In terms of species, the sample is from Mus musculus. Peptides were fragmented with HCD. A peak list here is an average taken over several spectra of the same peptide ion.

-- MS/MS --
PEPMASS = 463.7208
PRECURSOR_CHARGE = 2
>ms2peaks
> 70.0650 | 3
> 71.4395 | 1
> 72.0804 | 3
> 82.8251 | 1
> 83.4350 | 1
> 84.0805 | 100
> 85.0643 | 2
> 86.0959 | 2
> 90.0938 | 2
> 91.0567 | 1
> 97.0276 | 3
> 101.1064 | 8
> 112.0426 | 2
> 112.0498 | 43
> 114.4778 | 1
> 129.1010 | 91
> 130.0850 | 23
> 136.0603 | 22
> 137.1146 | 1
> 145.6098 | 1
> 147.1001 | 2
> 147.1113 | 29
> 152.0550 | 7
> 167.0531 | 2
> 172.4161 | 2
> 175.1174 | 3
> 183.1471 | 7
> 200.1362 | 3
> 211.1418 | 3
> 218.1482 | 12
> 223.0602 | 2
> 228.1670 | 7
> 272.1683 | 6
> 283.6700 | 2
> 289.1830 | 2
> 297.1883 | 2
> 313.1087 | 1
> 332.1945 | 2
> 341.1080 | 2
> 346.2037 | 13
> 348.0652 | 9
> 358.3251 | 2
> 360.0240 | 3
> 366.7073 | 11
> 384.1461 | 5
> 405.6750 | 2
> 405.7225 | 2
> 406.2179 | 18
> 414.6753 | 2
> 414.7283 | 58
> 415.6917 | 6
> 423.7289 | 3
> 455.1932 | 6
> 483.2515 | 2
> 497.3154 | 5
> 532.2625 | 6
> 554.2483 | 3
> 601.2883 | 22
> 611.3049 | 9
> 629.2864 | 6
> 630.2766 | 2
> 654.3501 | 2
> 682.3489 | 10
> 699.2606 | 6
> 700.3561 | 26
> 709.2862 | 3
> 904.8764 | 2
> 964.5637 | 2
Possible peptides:
- KVS(ph)ADGAAK (secure, 99%)
PTMs: phosphorylation on S3
Elemental formula: C35H64N11O16P
Calculated monoisotopic mass: 925.4270 Da
Protein match: Non-histone chromosomal protein HMG-14 (Hmgn1, P18608)
Protein positions: 5-13
Species: Mus musculus
Stretches of unproven order: K1-V2, A4-D5
Fragment assignments: y1 (147.1113); y2 (218.1482); y3 (289.1830); y4 (346.2037); y6 (532.2625); y7 (699.2606); b2 (228.1670); b7 (709.2862); y1-H2O (129.1010); y1-NH3 (130.0850); y2-H2O (200.1362); y7-H3PO4 (601.2883); y8-H3PO4 (700.3561); b2-NH3 (211.1418); b3-H3PO4 (297.1883); b5-H3PO4 (483.2515); b7-H3PO4 (611.3049); b8-H3PO4 (682.3489); a1 (101.1064); prec-H3PO4^2+ (414.7283); prec-NH3^2+ (455.1932); V immonium (72.0804); K-NH3 immonium (84.0805)